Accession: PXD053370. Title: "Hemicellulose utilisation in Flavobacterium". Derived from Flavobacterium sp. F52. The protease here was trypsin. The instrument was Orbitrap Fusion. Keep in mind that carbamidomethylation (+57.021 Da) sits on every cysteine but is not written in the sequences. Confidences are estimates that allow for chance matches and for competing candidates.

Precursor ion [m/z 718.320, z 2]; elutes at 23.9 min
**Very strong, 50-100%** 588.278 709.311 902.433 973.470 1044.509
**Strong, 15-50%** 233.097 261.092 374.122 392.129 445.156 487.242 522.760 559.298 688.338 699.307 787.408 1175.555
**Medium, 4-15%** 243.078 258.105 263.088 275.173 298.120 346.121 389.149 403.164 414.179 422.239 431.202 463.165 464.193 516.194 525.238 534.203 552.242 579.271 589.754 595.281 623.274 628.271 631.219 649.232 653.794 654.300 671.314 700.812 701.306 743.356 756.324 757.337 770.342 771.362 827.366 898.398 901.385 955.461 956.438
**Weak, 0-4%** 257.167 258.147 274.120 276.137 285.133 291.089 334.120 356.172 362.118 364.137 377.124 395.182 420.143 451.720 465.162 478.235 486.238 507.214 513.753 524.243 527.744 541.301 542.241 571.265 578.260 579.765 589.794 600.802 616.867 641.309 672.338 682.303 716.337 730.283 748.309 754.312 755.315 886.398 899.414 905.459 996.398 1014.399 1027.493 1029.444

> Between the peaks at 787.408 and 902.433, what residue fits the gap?
They sit 115.025 apart, and that matches aspartate (D) (residue mass 115.027).

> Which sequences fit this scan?
EMMAADVEHFQK
Probability correct: 0.99

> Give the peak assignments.
| m/z | ion |
|---|---|
| 275.173 | y2 |
| 422.239 | y3 |
| 559.298 | y4 |
| 688.338 | y5 |
| 787.408 | y6 |
| 902.433 | y7 |
| 451.720 | y7++ |
| 973.470 | y8 |
| 487.242 | y8++ |
| 1044.509 | y9 |
| 522.760 | y9++ |
| 1175.555 | y10 |
| 588.278 | y10++ |
| 653.794 | y11++ |
| 261.092 | b2 |
| 392.129 | b3 |
| 463.165 | b4 |
| 534.203 | b5 |
| 649.232 | b6 |
| 1014.399 | b9 |
| 258.147 | y2-NH3 |
| 671.314 | y5-NH3 |
| 955.461 | y8-H2O |
| 956.438 | y8-NH3 |
| 478.235 | y8-H2O++ |
| 1027.493 | y9-NH3 |
| 513.753 | y9-H2O++ |
| 579.271 | y10-H2O++ |
| 579.765 | y10-NH3++ |
| 243.078 | b2-H2O |
| 374.122 | b3-H2O |
| 445.156 | b4-H2O |
| 516.194 | b5-H2O |
| 631.219 | b6-H2O |
| 730.283 | b7-H2O |
| 996.398 | b9-H2O |
| 233.097 | a2 |
| 364.137 | a3 |
| 709.311 | precursor-H2O++ |
| 263.088 | internal MM |
| 274.120 | internal MAA |
| 285.133 | internal HF |
| 389.149 | internal MAAD |
| 414.179 | internal EHF |
| 654.300 | y11++ 13C |

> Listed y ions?
y2, y3, y4, y5, y6, y7, y8, y9, y10 and y11.

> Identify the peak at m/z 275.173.
m/z 275.173 corresponds to y2, i.e. the last 2 residues (QK), charge 1+.

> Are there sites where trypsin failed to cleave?
There are none.